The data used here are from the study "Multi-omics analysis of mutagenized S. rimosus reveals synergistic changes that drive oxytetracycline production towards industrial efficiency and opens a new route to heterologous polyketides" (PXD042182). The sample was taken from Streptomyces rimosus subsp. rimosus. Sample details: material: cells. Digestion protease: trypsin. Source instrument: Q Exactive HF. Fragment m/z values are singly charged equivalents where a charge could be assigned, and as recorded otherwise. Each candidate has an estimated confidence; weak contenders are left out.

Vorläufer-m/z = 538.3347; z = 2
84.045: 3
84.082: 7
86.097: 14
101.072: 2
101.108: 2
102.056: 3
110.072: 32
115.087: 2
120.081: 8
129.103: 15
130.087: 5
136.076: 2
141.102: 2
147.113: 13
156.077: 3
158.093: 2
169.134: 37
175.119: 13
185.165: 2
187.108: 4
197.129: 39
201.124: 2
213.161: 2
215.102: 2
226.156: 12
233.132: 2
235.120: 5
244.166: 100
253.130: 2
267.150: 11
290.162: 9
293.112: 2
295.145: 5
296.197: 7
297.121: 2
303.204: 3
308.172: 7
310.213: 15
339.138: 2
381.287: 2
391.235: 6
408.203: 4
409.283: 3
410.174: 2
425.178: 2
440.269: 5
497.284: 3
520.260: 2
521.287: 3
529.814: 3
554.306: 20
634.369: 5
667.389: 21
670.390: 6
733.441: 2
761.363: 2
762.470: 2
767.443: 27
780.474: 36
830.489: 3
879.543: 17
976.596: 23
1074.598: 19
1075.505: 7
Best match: VPVLIGGHGVK
ID confidence: secure
Precursor mass error: -0.1 ppm
Share of listed intensity explained: 52%
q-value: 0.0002
Taxon: Streptomyces rimosus
Measured neutral mass: 1074.655 Da
Order taken from the database: G7-H8
Ions assigned:
ion	m/z
b2	197.129
a2	169.134
y8	780.474
immonium H	110.072
y10	976.596
y7	667.389
y6	554.306
y9	879.543
internal PVL	310.213
y1-H2O	129.103
immonium L/I	86.097
y1	147.113
b3	296.197
immonium K-NH3	84.082
y1-NH3	130.087
b4	409.283
y5	497.284
y3	303.204
b9	830.489
internal VL-CO	185.165
a4	381.287
immonium K	101.108
internal VL	213.161